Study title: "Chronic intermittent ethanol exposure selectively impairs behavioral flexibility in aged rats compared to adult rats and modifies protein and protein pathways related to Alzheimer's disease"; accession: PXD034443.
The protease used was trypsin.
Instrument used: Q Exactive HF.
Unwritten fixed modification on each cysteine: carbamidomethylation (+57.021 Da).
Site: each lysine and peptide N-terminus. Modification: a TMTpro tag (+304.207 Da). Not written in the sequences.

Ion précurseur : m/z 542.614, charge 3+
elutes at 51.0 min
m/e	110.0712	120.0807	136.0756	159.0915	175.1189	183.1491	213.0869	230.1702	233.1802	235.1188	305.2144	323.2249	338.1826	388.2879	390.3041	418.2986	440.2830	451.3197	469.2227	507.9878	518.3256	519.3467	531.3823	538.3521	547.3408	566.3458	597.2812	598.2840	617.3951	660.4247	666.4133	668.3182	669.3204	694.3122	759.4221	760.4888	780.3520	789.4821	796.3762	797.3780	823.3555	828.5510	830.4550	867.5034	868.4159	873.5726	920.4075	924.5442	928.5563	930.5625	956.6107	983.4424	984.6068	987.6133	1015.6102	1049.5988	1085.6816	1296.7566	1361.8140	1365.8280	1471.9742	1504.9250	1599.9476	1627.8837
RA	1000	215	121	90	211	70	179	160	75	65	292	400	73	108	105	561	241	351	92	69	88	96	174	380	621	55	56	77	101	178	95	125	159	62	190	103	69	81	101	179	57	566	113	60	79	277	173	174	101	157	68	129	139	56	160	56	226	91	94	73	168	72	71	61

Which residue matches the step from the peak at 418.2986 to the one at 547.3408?
The gap equals 129.0422 and corresponds to glutamate (E), which has a residue mass of 129.0426.

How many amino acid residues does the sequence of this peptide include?
11 amino acid residues.

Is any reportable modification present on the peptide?
Yes, this peptide carries deamidation on N4.

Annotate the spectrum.
imm Y = 136.0756; y1 = 175.1189; whole tag = 305.2144; y2 = 338.1826; a1 = 390.3041; b1 = 418.2986; y3 = 469.2227; a2 = 519.3467; b2 = 547.3408; y4 = 597.2812; y5 = 668.3182; b4 = 759.4221; y6 = 796.3762; b5 = 830.4550

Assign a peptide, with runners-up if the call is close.
  LEPN[+0.9840]AQAQMYR (fairly high)

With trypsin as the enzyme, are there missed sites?
None.